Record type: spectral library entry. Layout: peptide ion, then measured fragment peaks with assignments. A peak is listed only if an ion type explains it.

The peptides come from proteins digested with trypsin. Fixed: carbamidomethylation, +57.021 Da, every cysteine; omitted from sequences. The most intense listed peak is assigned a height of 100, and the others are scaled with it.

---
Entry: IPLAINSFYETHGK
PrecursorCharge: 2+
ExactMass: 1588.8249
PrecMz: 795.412
mz_array: [110.074,183.153,195.090,204.138,211.147,282.185,341.199,367.274,368.158,395.268,424.235,442.249,571.280,734.343,968.443,1082.460,1195.569,1266.600,1379.646]
intensity_array: [24,76,21,19,80,100,48,16,12,29,11,42,29,14,23,48,19,34,22]
ann: ["immonium H","a2","int(HG)","y2","b2","int(PLA)","y3","a4","int(ETH)","b4","y4-H2O","y4","y5","y6","y8","y9","y10","y11","y12"]
Reliability: 0.99